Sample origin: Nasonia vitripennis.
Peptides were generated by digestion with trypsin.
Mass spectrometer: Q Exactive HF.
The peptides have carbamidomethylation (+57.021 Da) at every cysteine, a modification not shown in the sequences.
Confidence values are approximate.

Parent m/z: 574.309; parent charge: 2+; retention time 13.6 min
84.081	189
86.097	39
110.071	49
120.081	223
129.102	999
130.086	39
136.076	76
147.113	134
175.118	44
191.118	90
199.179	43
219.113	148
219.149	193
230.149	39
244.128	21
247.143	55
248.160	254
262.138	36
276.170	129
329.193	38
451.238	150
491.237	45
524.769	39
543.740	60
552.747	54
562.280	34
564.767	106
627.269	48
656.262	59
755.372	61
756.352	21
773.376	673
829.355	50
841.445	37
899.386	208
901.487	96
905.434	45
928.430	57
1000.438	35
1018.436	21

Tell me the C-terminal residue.
Lysine, written K.

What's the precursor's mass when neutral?
The neutral mass is 1146.603 Da, from (m/z − 1.00728) × 2.

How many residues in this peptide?
The peptide is 10 residues long.

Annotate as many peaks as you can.
* 147.113 = y1 +K
* 262.138 = y2 +D
* 491.237 = y4 +TQ
* 562.280 = y5 +A
* 773.376 = y7 +PN
* 451.238 = y8^2 +K
* 524.769 = y9^2 +F
* 247.143 = b2 +VF
* 329.193 = b6^2
* 129.102 = y1-H2O
* 130.086 = y1-NH3
* 244.128 = y2-H2O
* 755.372 = y7-H2O
* 756.352 = y7-NH3
* 219.149 = a2
* 627.269 = internal PNATQD
* 84.081 = imm(K-NH3)
* 120.081 = imm(F)

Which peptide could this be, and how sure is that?
VFKPNATQDK
Probability correct: 0.99

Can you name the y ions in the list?
y1, y2, y4, y5, y7, y8 and y9.

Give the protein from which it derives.
Kinesin-like protein (A0A7M7TDY1), residues 62 to 71 (not unique: other genes encoding it, 8).